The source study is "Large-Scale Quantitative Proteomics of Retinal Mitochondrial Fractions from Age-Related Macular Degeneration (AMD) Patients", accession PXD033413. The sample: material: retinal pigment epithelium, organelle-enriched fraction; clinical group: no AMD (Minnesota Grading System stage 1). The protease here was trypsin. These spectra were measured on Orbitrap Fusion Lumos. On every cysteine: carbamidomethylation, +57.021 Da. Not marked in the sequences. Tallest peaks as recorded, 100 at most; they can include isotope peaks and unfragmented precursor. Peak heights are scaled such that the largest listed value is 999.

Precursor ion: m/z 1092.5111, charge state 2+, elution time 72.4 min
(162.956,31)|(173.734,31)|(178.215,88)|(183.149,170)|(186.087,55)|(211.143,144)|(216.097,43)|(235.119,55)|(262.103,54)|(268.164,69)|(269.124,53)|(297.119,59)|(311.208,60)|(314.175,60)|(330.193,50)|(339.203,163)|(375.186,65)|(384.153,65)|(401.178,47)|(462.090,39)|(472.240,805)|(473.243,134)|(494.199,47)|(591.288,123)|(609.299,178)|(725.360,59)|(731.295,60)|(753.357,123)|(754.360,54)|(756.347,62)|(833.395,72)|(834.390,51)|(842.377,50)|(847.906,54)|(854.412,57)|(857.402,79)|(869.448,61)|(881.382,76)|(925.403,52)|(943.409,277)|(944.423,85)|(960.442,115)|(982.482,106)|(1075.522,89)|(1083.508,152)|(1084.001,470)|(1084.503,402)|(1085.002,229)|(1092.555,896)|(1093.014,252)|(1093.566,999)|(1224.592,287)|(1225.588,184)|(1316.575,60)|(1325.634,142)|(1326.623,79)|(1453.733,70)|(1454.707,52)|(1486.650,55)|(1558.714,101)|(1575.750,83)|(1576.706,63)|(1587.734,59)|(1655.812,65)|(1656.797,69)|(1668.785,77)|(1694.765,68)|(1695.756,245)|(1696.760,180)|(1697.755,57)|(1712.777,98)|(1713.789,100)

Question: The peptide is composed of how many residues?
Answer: 21 residues.

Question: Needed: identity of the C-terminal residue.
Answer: Aspartate, D.

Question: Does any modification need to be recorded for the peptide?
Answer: No, nothing to report.

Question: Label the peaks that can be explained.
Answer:
m/z 262.10: y3
m/z 375.19: y4
m/z 472.24: y5
m/z 609.30: y6
m/z 869.45: y8
m/z 1224.59: y11
m/z 1325.63: y12
m/z 1453.73: y13
m/z 186.09: b2
m/z 401.18: b5
m/z 731.30: b8
m/z 960.44: b10
m/z 1712.78: b16
m/z 591.29: y6-H2O
m/z 297.12: b4-NH3
m/z 384.15: b5-NH3
m/z 943.41: b10-NH3
m/z 1558.71: b15-NH3
m/z 1694.77: b16-H2O
m/z 1695.76: b16-NH3
m/z 1083.51: parent-H2O²⁺
m/z 1084.00: parent-NH3²⁺
m/z 183.15: int. PL-CO
m/z 211.14: int. PL
m/z 216.10: int. SQ
m/z 235.12: int. HP
m/z 268.16: int. PLG
m/z 339.20: int. PLGA
m/z 753.36: int. PEELFH
m/z 473.24: y5 13C
m/z 754.36: int. PEELFH 13C
m/z 1084.50: parent-NH3²⁺ 13C
m/z 1085.00: parent-NH3²⁺ 13C2
m/z 1225.59: y11 13C
m/z 1696.76: b16-NH3 13C
m/z 1697.76: b16-NH3 13C2
m/z 1713.79: b16 13C

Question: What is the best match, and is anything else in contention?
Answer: QGGASQSDKTPEELFHPLGAD
Posterior probability: 0.99

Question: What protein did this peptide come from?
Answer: Solute carrier family 2, facilitated glucose transporter member 1 (SLC2A1, P11166), residues 469 to 489.